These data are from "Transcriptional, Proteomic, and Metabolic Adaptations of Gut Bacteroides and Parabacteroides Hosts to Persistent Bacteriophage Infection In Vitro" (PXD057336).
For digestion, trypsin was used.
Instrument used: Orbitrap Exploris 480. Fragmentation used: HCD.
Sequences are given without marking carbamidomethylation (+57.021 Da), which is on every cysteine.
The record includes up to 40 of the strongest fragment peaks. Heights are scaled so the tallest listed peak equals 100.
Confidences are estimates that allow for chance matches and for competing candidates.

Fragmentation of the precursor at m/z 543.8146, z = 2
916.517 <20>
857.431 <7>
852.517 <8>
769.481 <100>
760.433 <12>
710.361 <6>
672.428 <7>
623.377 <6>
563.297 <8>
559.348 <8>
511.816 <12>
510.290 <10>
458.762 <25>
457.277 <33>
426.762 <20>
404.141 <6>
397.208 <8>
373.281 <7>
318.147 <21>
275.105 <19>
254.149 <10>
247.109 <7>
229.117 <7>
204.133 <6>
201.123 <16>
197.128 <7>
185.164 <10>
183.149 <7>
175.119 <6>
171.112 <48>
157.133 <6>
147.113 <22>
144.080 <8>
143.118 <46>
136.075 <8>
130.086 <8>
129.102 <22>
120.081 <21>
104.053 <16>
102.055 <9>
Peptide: AVM(ox)PLADLLK (moderate, 75%); alternatively AVM(ox)PLADLIK (very low, 25%)
Peaks accounted for for the first candidate: 104.053 -> imm M; 129.102 -> y1-H2O; 130.086 -> y1-NH3; 143.118 -> a2; 147.113 -> y1; 171.112 -> b2; 201.123 -> int(DL-CO); 229.117 -> int(DL); 247.109 -> int(VM(ox)); 254.149 -> b3-CH4SO; 318.147 -> b3; 373.281 -> y3; 397.208 -> int(PLAD); 426.762 -> y8-CH4SO^2; 458.762 -> y8^2; 510.290 -> int(PLADL); 511.816 -> p-CH4SO^2; 559.348 -> y5; 623.377 -> int(PLADLL); 672.428 -> y6; 769.481 -> y7; 852.517 -> y8-CH4SO; 916.517 -> y8